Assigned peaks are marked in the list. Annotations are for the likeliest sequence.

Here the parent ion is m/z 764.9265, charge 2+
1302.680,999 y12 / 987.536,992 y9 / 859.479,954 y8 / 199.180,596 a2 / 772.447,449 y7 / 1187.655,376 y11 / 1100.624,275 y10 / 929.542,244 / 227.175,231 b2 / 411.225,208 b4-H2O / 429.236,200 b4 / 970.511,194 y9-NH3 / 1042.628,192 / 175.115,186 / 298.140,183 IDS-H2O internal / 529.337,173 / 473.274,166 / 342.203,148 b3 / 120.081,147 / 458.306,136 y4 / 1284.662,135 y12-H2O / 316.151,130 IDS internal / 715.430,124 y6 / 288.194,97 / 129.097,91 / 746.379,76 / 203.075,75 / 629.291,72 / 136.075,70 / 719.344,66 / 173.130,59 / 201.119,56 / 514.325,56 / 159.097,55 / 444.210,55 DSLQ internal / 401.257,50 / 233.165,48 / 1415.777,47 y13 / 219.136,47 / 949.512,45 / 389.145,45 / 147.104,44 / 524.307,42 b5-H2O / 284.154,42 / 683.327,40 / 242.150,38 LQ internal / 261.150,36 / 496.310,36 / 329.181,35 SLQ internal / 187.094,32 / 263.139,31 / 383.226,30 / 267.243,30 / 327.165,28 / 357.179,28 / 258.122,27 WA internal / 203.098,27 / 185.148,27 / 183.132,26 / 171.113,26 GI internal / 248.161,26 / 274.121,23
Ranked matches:
#1 IIDSLQSGWAGILR	firm
Modifications: none
Chemical formula: C69H113N19O20
Theoretical neutral mass: 1527.8409 Da
Precursor mass error: -1.6 ppm
Bond coverage: 9 of 13
Observed mass: 1527.838 Da
Residues the ladder does not order: W9-A10, G11-R14

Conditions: The protease used was trypsin.